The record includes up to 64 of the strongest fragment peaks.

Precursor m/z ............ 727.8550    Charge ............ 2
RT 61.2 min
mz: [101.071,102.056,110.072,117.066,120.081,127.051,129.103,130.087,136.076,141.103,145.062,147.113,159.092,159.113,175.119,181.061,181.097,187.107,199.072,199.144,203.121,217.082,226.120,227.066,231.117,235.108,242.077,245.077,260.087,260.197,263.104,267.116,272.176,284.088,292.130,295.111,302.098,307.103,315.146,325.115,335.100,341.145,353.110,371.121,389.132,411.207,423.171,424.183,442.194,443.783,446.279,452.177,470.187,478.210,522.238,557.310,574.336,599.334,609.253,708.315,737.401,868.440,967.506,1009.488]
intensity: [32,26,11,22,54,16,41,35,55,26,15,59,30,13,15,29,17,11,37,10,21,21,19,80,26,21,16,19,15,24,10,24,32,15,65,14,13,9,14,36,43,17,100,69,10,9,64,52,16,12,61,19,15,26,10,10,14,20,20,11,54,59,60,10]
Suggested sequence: EDGSVVMYQWIK
ID confidence: 99%
Modified residues: none
Elemental formula: C66H99N15O20S
Calculated monoisotopic mass: 1453.6912 Da
Error: +3.0 ppm
Bonds covered: 10 of 11
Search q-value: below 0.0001
Protein: Ig-like domain-containing protein (HMPREF9195_00510, A0AA87TFS6)
Residues: 542-553
Precursor neutral mass: 1453.695 Da
Ions assigned: 101.071 = Imm-Q, 102.056 = a1, 129.103 = y1-H2O, 130.087 = y1-NH3, 136.076 = Imm-Y, 147.113 = y1, 159.092 = Imm-W, 217.082 = a2, 227.066 = b2-H2O, 242.077 = int. DGS-H2O, 245.077 = b2, 260.087 = int. DGS, 260.197 = y2, 284.088 = b3-H2O, 302.098 = b3, 371.121 = b4-H2O, 389.132 = b4, 423.171 = int. MYQ, 446.279 = y3, 470.187 = b5-H2O, 478.210 = int. YQW, 522.238 = int. VMYQ, 557.310 = y4-NH3, 574.336 = y4, 609.253 = int. MYQW, 737.401 = y5, 868.440 = y6, 967.506 = y7

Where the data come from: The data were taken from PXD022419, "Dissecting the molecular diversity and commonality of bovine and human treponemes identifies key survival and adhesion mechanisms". Sample details: material: cell pellet. The proteins had been digested by trypsin. Spectra were acquired on Q Exactive.